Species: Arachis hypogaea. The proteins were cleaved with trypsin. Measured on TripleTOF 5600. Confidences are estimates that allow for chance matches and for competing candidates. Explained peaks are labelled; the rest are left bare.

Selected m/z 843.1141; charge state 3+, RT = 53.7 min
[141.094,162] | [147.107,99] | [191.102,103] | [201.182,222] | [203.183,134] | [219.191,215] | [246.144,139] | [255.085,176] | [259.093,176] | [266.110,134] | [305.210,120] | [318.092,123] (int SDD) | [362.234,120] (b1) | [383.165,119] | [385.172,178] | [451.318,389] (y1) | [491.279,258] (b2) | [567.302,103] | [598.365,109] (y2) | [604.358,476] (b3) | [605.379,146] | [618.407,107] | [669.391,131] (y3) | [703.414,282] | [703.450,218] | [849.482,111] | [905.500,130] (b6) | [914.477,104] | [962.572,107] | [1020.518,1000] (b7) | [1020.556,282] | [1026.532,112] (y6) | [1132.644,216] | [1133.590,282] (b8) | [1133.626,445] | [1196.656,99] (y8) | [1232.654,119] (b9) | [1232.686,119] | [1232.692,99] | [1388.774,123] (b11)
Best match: [+304.2054]-GELVSDDLVVGIIDEAM[+15.9949]K[+304.2054] (0.99)
Matched intensity: 45% | Bonds covered: 13 of 17 | Neutral mass: 2526.320 Da